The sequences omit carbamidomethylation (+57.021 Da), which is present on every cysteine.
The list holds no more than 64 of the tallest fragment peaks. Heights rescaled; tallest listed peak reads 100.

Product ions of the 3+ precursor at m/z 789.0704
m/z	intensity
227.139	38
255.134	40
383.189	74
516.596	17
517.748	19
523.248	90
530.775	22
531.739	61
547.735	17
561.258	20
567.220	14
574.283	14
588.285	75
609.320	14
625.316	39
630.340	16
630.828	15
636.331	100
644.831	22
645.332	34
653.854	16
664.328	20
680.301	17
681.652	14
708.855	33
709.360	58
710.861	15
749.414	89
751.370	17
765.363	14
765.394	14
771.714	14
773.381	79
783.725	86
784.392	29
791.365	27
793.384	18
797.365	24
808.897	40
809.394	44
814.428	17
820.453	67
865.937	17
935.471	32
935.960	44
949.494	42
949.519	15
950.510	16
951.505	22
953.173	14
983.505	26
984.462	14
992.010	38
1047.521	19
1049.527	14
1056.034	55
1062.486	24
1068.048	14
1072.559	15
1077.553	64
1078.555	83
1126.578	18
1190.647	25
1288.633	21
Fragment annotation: 523.248 [y4], 636.331 [y5], 749.414 [y6], 820.453 [y7], 949.494 [y8], 1077.553 [y9], 1190.647 [y10], 935.471 [y16²⁺], 992.010 [y17²⁺], 1056.034 [y18²⁺], 255.134 [b2], 383.189 [b3], 625.316 [b5], 797.365 [b7], 1062.486 [b9], 531.739 [b9²⁺], 588.285 [b10²⁺], 1288.633 [b11], 644.831 [b11²⁺], 708.855 [b12²⁺], 773.381 [b13²⁺], 808.897 [b14²⁺], 530.775 [y9-NH3²⁺], 983.505 [y17-NH3²⁺], 1047.521 [y18-NH3²⁺], 664.328 [b6-H2O], 227.139 [a2], 645.332 [b11²⁺+i], 809.394 [b14²⁺+i], 1078.555 [y9+i]
First choice: [Delta:H(2)C(2)]-IDQLEGDHQLIQEALIFDNK [0.70]
Observed mass: 2364.189 Da

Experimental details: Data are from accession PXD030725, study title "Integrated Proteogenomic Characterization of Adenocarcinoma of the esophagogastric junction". Sampled organism(s): Homo sapiens. Protein digestion was performed with trypsin. MS/MS acquired on autoflex.